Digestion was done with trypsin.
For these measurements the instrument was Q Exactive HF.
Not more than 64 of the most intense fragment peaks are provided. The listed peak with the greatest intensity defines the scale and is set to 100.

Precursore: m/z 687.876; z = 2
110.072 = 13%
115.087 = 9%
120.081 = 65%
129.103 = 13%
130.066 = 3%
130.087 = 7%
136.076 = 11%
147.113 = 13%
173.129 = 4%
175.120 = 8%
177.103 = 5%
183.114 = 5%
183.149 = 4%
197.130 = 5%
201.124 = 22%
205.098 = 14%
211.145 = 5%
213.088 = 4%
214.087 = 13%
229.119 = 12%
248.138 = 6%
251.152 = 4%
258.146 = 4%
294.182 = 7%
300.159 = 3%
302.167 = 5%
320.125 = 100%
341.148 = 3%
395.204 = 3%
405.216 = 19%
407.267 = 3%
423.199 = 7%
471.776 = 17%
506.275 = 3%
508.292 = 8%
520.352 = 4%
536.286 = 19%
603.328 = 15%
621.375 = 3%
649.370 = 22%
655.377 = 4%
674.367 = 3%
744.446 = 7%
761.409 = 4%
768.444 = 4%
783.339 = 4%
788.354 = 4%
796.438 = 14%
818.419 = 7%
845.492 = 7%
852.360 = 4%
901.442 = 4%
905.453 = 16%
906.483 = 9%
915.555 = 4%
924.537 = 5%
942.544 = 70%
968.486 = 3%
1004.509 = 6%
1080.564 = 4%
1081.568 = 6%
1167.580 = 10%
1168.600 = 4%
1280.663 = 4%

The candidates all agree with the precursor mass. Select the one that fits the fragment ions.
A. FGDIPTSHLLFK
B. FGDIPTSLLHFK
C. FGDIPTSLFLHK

A
Tally of matched b and y ions: 12 for A, 9 for B and 7 for C.

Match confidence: 0.99
Ion assignments: 147.11 -> y1, 294.18 -> y2, 407.27 -> y3, 520.35 -> y4, 744.45 -> y6, 845.49 -> y7, 942.54 -> y8, 471.78 -> y8++, 205.10 -> b2, 320.13 -> b3, 968.49 -> b9, 1081.57 -> b10, 129.10 -> y1-H2O, 130.09 -> y1-NH3, 924.54 -> y8-H2O, 177.10 -> a2, 183.15 -> int IP-CO, 201.12 -> int DI-CO, 211.15 -> int IP, 229.12 -> int DI, 251.15 -> int HL, 423.20 -> int PTSH, 536.29 -> int PTSHL, 649.37 -> int PTSHLL, 110.07 -> imm. H, 120.08 -> imm. F